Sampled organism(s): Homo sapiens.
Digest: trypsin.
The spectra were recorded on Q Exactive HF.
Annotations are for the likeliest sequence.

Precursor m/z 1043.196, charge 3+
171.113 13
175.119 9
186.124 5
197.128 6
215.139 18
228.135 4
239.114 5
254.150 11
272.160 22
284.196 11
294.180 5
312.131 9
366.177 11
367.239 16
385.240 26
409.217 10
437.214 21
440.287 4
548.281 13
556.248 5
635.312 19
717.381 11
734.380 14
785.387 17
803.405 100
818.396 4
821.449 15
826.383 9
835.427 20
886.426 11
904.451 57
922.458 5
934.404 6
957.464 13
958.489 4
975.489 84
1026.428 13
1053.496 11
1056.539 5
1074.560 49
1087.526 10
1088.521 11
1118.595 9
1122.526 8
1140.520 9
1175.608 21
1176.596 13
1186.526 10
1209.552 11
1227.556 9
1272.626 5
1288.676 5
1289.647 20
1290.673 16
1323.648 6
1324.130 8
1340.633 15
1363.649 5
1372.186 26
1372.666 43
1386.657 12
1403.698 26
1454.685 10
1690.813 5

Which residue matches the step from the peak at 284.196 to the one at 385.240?
Between the peaks lies a gap of 101.044, matching threonine (T), for which the residue mass is 101.048.

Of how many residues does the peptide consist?
The peptide has 31 residues.

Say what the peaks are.
548.28 (y4), 635.31 (y5 +S), 803.41 (y7 +PA), 904.45 (y8 +T), 975.49 (y9 +A), 1074.56 (y10 +V), 1175.61 (y11 +T), 1289.65 (y12 +N), 1403.70 (y13 +N), 1690.81 (y16 +SSI), 1323.65 (y26++), 1372.19 (y27++ +P), 171.11 (b2 +LG), 284.20 (b3 +I), 385.24 (b4 +T), 821.45 (b9), 785.39 (y7-H2O), 957.46 (y9-H2O), 1056.54 (y10-H2O), 1272.63 (y12-NH3), 1386.66 (y13-NH3), 1363.65 (y27-NH3++), 367.24 (b4-H2O), 1288.68 (b14-H2O), 197.13 (IT-H2O internal), 215.14 (IT internal), 228.14 (IN internal), 239.11 (HT internal), 254.15 (GIT-H2O internal), 272.16 (GIT internal), 366.18 (PPGN internal), 437.21 (PPGNA internal), 556.25 (PASYH internal)

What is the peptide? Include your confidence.
LGITPPGNAPTVTSMSSINNTVATPASYHTK
Posterior probability: 99%

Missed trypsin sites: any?
Count: 0.